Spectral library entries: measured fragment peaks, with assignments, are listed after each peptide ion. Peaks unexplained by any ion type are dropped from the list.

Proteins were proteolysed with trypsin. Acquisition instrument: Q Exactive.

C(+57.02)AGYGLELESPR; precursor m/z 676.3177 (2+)
102.056 9 immonium E
133.044 15 a1
136.076 66 immonium Y
175.120 29 y1
204.081 67 a2
232.076 56 b2
289.097 100 b3
359.205 16 y3
601.333 11 y5
667.317 36 precursor-H2O++
730.369 33 y6
843.455 10 y7
900.477 96 y8
1120.573 90 y10
ID confidence: very high, 99%

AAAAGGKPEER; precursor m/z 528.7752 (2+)
84.082 6 immonium K-NH3
115.087 34 a2
143.082 69 b2
175.120 35 y1
186.125 6 a3
214.120 76 b3
243.146 13 internal GGK
257.162 10 a4
285.156 11 b4
304.164 33 y2
314.184 11 internal AGGK
386.706 24 y7++
399.200 4 b6
422.222 49 y8++
457.741 100 y9++
493.258 36 y10++
520.263 4 precursor-NH3++
658.353 4 y5
715.381 22 y6
753.386 5 b9
772.399 87 y7
843.438 49 y8
914.475 28 y9
ID confidence: very high, 99%

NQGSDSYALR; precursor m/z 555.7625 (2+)
86.097 14 immonium L/I
87.056 27 a1
88.040 17 immonium D
175.120 40 y1
226.084 23 b2-NH3
243.109 31 b2
283.106 5 b3-NH3
288.204 10 y2
300.128 5 b3
359.243 19 y3
489.740 17 y9-H2O++
522.305 16 y4
609.341 38 y5
724.355 18 y6
811.394 18 y7
868.421 100 y8
979.443 5 y9-NH3
ID confidence: very high, 99%

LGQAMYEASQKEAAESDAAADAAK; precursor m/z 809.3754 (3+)
171.113 25 b2
186.087 9 internal GQ
218.151 29 y2
257.125 31 internal GQA
271.176 7 a3
289.188 33 y3
293.114 12 internal YE
299.172 68 b3
370.209 39 b4
404.216 12 y4
424.155 9 internal MYE
475.255 12 y5
495.192 8 internal AMYE
501.252 8 b5
546.287 12 y6
617.328 38 y7
674.321 26 y14++
732.357 10 y8
781.876 26 y16++
817.383 46 y17++
819.384 57 y9
881.909 37 y18++
948.431 53 y10
963.445 100 y19++
1019.475 62 y11
1028.969 58 y20++
1064.481 95 y21++
1090.512 50 y12
1157.018 34 y23++
1219.552 54 y13
1347.639 27 y14
ID confidence: very high, 99%

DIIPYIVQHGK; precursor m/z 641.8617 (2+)
110.072 12 immonium H
129.103 29 y1-H2O
136.076 21 immonium Y
201.125 67 a2
229.120 77 b2
341.196 7 y3
365.196 6 internal VQH
374.209 9 internal IPY
469.257 7 y4
471.267 88 y8++
527.806 7 y9++
568.319 20 y5
681.404 18 y6
738.397 7 internal PYIVQH
844.470 18 y7
941.525 100 y8
ID confidence: very high, 99%